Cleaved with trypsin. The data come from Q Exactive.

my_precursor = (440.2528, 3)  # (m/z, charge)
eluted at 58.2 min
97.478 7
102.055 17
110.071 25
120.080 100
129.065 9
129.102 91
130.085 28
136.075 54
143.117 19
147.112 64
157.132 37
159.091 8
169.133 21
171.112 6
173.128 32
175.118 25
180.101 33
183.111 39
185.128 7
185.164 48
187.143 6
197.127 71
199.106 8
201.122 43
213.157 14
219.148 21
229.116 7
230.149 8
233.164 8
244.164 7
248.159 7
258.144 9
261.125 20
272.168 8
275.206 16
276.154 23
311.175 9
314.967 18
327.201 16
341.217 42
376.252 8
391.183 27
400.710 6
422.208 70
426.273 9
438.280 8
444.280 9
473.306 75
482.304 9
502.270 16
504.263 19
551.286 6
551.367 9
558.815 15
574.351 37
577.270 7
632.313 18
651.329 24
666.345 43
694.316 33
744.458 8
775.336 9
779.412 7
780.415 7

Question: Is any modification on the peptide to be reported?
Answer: Yes. Modification(s): oxidation on M2.

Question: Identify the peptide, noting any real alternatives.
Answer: IM[+15.9949]LNSGITPTKK
Confidence: high
Next best: nothing close

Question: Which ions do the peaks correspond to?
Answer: y1-18 129.10, y1-17 130.09, y1 147.11, b2-64 197.13, b2 261.13, y2 275.21, y3 376.25, y4 473.31, y5 574.35, y7 744.46

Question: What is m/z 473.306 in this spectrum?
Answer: For m/z 473.306, the assignment is y4: the last 4 residues (PTKK), charge 1+.

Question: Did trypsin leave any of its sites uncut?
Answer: n = 1; after K11.

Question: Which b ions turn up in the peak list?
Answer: b2.

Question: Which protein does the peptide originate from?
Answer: Phospholipid-transporting ATPase DNF1 (DNF1, P32660), residues 531 to 542.